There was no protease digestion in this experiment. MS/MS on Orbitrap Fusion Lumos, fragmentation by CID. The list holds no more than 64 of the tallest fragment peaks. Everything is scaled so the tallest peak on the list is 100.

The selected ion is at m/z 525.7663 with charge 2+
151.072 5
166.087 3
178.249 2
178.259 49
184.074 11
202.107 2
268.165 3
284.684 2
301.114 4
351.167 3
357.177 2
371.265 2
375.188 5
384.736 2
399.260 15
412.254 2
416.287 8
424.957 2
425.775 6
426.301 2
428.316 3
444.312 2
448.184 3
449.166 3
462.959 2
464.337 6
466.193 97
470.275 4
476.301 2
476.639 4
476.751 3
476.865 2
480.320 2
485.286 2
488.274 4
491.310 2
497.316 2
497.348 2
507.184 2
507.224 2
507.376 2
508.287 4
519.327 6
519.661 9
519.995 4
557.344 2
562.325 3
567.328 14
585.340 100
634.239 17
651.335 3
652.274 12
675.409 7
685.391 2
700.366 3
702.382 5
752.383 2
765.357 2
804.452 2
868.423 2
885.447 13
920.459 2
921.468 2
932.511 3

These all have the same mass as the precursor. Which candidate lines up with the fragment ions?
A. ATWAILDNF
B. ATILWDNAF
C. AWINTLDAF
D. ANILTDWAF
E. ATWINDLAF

(B)
The counts of b and y ions that match are 2 for A, 9 for B, 2 for C, 3 for D and 2 for E.

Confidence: 0.99
Annotated peaks: 166.087: y1; 268.165: b3-H2O; 301.114: int. DNA; 351.167: y3; 371.265: a4; 399.260: b4; 448.184: y4-H2O; 449.166: y4-NH3; 466.193: y4; 557.344: a5; 567.328: b5-H2O; 585.340: b5; 652.274: y5; 700.366: b6; 765.357: y6; 868.423: b8-NH3; 885.447: b8